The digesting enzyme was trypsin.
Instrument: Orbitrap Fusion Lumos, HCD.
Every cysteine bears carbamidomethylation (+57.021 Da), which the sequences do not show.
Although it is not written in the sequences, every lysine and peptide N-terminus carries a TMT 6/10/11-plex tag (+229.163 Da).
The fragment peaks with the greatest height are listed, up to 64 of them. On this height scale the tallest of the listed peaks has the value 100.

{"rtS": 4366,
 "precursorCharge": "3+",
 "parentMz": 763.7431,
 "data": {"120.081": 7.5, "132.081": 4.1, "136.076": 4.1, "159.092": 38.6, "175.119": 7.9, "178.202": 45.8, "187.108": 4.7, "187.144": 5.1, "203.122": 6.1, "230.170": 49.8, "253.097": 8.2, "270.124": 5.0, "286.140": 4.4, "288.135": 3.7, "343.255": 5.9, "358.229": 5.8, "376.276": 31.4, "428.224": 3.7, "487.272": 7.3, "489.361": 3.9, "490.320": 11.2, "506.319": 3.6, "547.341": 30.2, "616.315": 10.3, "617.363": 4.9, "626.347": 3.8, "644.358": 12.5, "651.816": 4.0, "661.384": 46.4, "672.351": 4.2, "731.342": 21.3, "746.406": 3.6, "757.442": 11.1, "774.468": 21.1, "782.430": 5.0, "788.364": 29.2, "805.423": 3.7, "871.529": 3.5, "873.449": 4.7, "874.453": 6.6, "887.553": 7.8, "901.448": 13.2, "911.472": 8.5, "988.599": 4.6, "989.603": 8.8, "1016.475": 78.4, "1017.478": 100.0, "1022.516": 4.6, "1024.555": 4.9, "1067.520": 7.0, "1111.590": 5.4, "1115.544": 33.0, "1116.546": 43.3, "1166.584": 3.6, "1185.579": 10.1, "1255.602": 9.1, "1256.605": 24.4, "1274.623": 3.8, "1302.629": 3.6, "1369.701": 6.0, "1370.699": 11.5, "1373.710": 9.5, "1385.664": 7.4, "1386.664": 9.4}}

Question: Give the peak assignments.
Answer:
| m/z | ion |
|---|---|
| 159.09 | imm. W |
| 230.17 | intact tag |
| 270.12 | internal-WT-18 |
| 286.14 | internal-DGI |
| 288.14 | internal-WT |
| 358.23 | b1 |
| 376.28 | y1 |
| 487.27 | b2 |
| 490.32 | y2 |
| 547.34 | y3 |
| 616.32 | b3 |
| 644.36 | y4-17 |
| 661.38 | y4 |
| 731.34 | b4 |
| 757.44 | y5-17 |
| 774.47 | y5 |
| 788.36 | b5 |
| 873.45 | a6 |
| 887.55 | y6 |
| 901.45 | b6 |
| 988.60 | y7 |
| 1016.48 | b7 |
| 1017.48 | b7 iso1 |
| 1115.54 | b8 |
| 1116.55 | b8 iso1 |

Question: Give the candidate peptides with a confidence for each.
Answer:
1. QEEDGIDVWTLLNGNK (99%)